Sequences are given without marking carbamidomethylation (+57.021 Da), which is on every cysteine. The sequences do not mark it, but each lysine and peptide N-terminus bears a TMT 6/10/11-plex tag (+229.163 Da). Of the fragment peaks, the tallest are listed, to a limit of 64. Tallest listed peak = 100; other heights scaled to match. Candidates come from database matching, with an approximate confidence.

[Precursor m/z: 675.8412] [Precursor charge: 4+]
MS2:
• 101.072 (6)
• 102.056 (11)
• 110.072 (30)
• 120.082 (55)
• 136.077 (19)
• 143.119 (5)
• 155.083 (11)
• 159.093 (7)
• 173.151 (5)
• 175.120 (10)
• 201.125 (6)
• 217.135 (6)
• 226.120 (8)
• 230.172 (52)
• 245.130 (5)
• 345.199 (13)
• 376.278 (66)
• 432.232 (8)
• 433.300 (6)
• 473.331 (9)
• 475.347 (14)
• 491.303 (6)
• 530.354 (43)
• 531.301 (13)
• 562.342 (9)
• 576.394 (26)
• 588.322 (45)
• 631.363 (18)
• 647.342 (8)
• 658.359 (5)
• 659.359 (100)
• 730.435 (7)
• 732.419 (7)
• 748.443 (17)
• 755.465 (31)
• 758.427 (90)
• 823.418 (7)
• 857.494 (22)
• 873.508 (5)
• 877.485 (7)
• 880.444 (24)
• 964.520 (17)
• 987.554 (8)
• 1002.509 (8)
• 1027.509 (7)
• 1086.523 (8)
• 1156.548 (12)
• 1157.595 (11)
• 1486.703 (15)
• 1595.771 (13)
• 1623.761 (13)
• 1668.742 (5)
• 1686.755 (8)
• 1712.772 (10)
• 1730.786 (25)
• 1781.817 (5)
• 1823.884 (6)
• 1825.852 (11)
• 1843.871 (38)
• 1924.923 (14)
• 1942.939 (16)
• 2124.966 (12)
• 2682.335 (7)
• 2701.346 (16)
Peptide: DSVGAVVLGEYEHISEGDTVK plus a calcium ion in place of two protons (+37.947 Da), site not determined
Assignment confidence: 90%
Source protein: ATP synthase subunit alpha (atpA, Q0K5M5) | Species: Cupriavidus necator
Interpreted peaks: 102.056 [imm E]; 110.072 [imm H]; 136.077 [imm Y]; 201.125 [int. IS]; 230.172 [cleaved tag]; 345.199 [b1]; 376.278 [y1]; 432.232 [b2]; 475.347 [y2]; 531.301 [b3]; 576.394 [y3]; 588.322 [b4]; 631.363 [a5]; 659.359 [b5]; 730.435 [y5-H2O]; 748.443 [y5]; 758.427 [b6]; 857.494 [b7]; 877.485 [y6]; 964.520 [y7]; 1486.703 [b12]; 1595.771 [a13]; 1623.761 [b13]; 1712.772 [y13-H2O]; 1730.786 [y13]; 1823.884 [b15]; 1825.852 [y14-H2O]; 1843.871 [y14]; 1924.923 [y15-H2O]; 1942.939 [y15]; 2124.966 [b18]

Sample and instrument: This sample is of Cupriavidus necator H16 origin. The sample: strain: H16; material: cells. Enzyme: trypsin. Mass spectrometer: Q Exactive. Charge deconvolution was applied to those fragments whose charge was readable.